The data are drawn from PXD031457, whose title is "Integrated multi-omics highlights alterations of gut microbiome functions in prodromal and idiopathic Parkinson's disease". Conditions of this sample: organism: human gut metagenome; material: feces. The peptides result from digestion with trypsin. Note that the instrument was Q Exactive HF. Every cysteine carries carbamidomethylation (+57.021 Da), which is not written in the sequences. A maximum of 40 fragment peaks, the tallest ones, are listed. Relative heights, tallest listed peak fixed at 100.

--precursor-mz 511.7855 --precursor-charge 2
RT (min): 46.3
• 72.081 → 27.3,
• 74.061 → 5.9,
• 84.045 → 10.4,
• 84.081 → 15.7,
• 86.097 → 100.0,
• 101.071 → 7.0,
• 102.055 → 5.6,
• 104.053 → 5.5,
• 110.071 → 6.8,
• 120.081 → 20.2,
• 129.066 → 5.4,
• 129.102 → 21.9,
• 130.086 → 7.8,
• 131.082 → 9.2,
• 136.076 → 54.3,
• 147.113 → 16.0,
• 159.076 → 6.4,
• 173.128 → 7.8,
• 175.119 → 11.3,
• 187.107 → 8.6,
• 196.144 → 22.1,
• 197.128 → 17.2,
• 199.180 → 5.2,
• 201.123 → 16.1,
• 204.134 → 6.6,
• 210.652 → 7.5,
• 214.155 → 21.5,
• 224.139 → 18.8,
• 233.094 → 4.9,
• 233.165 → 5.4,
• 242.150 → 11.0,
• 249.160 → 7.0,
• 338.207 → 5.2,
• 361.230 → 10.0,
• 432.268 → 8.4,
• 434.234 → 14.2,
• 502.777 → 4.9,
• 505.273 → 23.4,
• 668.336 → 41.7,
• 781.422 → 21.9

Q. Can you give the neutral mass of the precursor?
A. 1021.556 Da, obtained as 2 × (m/z − 1.00728).

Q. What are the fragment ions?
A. {"175.119": "y1 +R", "434.234": "y4 +TTG", "505.273": "y5 +A", "668.336": "y6 +Y", "781.422": "y7 +I", "242.150": "b2 +QL", "224.139": "b2-H2O", "338.207": "b3-NH3", "101.071": "a1", "214.155": "a2", "502.777": "parent-H2O++", "131.082": "TG-CO internal", "159.076": "TG internal", "74.061": "immonium T", "84.045": "immonium Q-NH3", "86.097": "immonium L/I", "136.076": "immonium Y"}

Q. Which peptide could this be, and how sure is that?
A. QLIYATTGR [0.99]

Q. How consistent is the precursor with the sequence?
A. The calculated m/z is 511.7851, so the error is +0.8 ppm.

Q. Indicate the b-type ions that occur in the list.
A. b2.